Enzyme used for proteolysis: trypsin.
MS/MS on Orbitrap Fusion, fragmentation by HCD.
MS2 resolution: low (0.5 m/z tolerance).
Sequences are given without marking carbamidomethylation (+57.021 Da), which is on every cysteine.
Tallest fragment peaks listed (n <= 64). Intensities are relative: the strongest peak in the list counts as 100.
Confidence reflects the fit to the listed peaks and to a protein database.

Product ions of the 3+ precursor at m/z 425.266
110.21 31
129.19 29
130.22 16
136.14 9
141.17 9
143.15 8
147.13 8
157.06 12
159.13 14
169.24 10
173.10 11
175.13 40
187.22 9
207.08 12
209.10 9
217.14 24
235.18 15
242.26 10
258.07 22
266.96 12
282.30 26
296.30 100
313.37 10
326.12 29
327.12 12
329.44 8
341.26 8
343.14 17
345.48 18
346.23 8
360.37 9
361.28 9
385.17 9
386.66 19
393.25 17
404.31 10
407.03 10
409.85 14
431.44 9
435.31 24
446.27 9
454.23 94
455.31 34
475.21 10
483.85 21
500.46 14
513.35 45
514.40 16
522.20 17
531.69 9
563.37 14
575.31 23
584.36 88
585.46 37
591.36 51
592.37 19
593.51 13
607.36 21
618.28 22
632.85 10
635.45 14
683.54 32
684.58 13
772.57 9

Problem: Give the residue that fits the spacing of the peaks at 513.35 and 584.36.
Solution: The gap amounts to 71.01; the matching residue is alanine (A) at residue mass 71.04.

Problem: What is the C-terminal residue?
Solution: Arginine, written R.

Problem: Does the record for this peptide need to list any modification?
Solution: No modifications to list.

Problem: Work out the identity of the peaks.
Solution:
175.13 y1 +R
343.14 y3 +PA
513.35 y5 +GL
584.36 y6 +A
683.54 y7 +V
341.26 b3 +RLA
454.23 b4 +L
591.36 b5 +H
296.30 b5++
409.85 b8++ +VAG
563.37 a5
110.21 immonium H
455.31 b4 M+1
514.40 y5 M+1
585.46 y6 M+1
592.37 b5 M+1
684.58 y7 M+1

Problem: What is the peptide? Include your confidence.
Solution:
* RLALHVAGLPAR | 99%

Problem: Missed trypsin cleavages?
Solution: The enzyme failed to cut after R1, giving a count of 1.

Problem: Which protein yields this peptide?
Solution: Glycine--tRNA ligase beta subunit (glyS, B7KUK7), residues 51 to 62.

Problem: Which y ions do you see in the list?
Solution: y1, y3, y5, y6 and y7.